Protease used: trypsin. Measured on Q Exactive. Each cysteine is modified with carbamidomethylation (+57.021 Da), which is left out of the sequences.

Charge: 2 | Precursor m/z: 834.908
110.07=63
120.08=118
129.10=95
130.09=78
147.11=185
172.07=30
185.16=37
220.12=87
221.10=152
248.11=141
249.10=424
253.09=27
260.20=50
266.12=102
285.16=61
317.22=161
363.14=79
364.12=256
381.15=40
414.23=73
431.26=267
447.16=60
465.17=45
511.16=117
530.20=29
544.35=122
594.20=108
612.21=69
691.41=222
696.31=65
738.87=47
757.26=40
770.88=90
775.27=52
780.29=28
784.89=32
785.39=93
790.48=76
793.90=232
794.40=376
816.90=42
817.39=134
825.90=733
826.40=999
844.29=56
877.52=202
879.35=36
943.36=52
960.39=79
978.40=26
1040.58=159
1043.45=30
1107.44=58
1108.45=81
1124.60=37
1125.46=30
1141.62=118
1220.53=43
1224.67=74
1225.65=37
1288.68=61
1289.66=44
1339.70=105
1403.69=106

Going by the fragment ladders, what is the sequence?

The 2+ precursor ion, m/z 834.908, has neutral mass 1667.801 Da.

y series (read from the C-terminus; start 19.018, water plus a proton):
y1 147.11: +128.09 = K
y2 260.20: +113.09 = L/I
y3 317.22: +57.02 = G
y4 431.26: +114.04 = N
y5 544.35: +113.09 = L/I
y6 691.41: +147.06 = F
y7 790.48: +99.07 = V
y8 877.52: +87.04 = S
y9 1040.58: +163.06 = Y
y10 1141.62: +101.04 = T
y12 1403.69: +262.07 = possibly D + M(+15.99), or M + M (order not shown)
Taking the last y ion from MH+ leaves 265.12 = possibly H + Q (order not shown)

From the N-terminus, the b series, with one proton (1.007) as its origin:
b2 266.12: +265.11 = possibly H + Q (order not shown)
b3 381.15: +115.03 = D
b 978.40: +597.25 = a gap (residues unknown)

Joining the ladders at b 381.15 and y 1141.62: 147.05 = M(+15.99)

Putting the steps together: [265.11 Da]DM(+15.99)TYSVFLNGLK. This is not a full sequence. I and L are not distinguished.

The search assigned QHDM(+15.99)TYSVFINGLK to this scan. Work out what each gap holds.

QH weighs 265.117, for the gap of 265.11.
Whole peptide: calculated 1667.798 Da, measured 1667.801.

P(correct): 0.99
Peak assignments: precursor-NH3^2 826.40, precursor-H2O^2 825.90, b2-NH3 249.10, y4 431.26, b3-NH3 364.12, y6 691.41, y8 877.52, y1 147.11, y3 317.22, y9 1040.58, b2-H2O 248.11, y5 544.35, F immonium 120.08, y10 1141.62, b4-NH3 511.16, y12 1403.69, y12-CH4SO 1339.70, b2 266.12, y1-H2O 129.10, y13^2 770.88, b8-H2O 960.39, b3-H2O 363.14, y1-NH3 130.09, y7 790.48, y11-CH4SO 1224.67, y4-NH3 414.23, b5-NH3 612.21, b12-H2O^2 696.31, H immonium 110.07, int. ING 285.16, b6-NH3 775.27, y2 260.20, y13-CH4SO^2 738.87, b10-H2O 1220.53, b3 381.15, y10-NH3 1124.60, int. NG 172.07, int. HD 253.09, b8 978.40